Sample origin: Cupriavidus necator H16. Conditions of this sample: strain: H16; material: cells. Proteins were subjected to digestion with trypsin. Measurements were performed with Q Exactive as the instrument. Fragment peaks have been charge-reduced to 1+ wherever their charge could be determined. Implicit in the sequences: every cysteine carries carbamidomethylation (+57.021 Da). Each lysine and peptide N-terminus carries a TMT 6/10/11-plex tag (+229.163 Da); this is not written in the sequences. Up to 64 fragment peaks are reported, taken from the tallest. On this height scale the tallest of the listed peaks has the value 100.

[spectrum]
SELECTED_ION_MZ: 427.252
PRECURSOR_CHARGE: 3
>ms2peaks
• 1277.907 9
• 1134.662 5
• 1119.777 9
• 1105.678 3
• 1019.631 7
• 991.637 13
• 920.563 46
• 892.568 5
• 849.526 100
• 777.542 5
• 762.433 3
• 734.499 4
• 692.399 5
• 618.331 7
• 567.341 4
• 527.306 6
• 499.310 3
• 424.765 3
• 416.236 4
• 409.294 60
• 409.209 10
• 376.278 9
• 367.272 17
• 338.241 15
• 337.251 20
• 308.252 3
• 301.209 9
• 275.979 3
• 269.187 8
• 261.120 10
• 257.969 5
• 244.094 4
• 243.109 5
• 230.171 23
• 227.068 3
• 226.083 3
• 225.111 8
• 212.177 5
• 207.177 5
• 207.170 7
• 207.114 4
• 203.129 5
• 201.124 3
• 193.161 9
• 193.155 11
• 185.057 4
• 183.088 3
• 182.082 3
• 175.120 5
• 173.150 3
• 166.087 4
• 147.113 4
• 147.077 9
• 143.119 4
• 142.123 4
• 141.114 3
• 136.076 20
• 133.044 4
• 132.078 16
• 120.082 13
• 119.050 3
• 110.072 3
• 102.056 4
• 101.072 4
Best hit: FKDAVNQ, probability 95%
Modifications: only the fixed ones; Formula: C52[13C]8H96N12[15N]2O16; Matched intensity: 40%; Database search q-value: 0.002; From protein: DNA-binding protein HU family (hupB2, Q0K5I0); Protein's organism: Cupriavidus necator
Assigned peaks: immonium Q (101.072), immonium F (120.082), y(1) (147.077), tag ion (230.171), y(2)-H2O (243.109), y(2)-NH3 (244.094), y(2) (261.120), b(6)++ (567.341), b(2) (734.499), b(3) (849.526), a(4) (892.568), b(4) (920.563), a(5) (991.637), b(5) (1019.631)